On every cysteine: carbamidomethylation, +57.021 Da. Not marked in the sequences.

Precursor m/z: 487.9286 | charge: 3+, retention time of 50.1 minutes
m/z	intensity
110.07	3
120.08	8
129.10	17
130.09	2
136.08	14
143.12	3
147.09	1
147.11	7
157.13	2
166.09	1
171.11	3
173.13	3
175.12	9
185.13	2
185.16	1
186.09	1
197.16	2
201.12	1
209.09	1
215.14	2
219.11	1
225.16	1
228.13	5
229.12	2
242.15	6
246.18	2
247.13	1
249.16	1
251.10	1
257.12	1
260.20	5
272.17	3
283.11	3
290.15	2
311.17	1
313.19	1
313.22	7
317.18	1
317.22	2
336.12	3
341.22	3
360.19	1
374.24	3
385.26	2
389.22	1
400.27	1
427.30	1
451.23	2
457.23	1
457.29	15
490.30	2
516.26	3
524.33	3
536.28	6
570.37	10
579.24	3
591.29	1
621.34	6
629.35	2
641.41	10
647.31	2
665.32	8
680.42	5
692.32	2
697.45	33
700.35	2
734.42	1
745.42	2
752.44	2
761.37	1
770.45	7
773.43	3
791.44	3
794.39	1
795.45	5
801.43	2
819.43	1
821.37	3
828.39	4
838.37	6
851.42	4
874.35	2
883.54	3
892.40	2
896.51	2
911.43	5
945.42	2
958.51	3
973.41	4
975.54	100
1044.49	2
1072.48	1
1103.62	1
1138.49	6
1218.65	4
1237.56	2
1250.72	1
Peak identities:
175.12  y1+ +R
272.17  y2+ +P
400.27  y3+ +K
457.29  y4+ +G
570.37  y5+ +L
641.41  y6+ +A
770.45  y7+ +E
883.54  y8+ +L
1103.62  y10+ +GY
1218.65  y11+ +N[+0.9840]
579.24  b5+
692.32  b6+ +L
821.37  b7+ +E
892.40  b8+ +A
752.44  y7-H2O+
136.08  immonium Y
Match: DKN[+0.9840]GYLEALGKPR
Confidence: almost certain
Formula: C64H104N18O21
Precursor mass error: +1.1 ppm
Cleavages seen: 10 of 12
Neutral mass: 1460.764 Da
Order not shown by the fragments: D1-K2, G4-Y5

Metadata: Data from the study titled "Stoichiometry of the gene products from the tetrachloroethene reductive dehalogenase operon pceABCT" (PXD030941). The digesting enzyme was trypsin. Instrument of acquisition: Orbitrap Exploris 480.